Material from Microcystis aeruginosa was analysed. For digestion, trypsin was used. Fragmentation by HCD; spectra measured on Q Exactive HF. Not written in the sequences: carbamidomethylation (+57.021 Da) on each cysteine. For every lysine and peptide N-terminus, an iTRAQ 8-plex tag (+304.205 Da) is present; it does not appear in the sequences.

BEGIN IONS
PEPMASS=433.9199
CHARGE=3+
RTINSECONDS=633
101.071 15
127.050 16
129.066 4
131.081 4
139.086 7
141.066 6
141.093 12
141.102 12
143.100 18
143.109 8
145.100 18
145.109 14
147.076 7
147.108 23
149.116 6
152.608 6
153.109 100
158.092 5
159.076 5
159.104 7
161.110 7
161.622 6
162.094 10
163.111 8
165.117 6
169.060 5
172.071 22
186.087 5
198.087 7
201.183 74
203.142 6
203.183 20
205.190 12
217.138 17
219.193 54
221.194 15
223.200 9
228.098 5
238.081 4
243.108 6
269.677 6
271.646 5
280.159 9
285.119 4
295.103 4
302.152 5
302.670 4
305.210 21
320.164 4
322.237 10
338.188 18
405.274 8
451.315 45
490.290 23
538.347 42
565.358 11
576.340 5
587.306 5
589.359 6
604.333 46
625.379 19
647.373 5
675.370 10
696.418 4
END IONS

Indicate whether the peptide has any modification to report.
No, nothing to report.

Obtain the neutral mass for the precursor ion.
Applying (m/z − 1.00728) × 3 yields 1298.738 Da.

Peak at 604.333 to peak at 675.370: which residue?
Difference 71.037, in line with alanine (A) (residue mass 71.037).

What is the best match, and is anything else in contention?
1. QGNASSK | high, 98%

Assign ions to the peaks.
451.32 y1
538.35 y2
269.68 y2 2+
625.38 y3
696.42 y4
490.29 b2
604.33 b3
675.37 b4
587.31 b3-NH3
405.27 a1
576.34 a3
647.37 a4
243.11 int. GNA
101.07 imm Q
305.21 cleaved tag

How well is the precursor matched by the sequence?
The deviation from the calculated m/z of 433.9207 is -1.9 ppm.

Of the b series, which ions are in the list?
b2, b3 and b4.

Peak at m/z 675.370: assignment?
mz=675.370; ion=b4; description=the first 4 residues (QGNA), charge 1+

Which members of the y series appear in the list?
y1, y2, y3 and y4.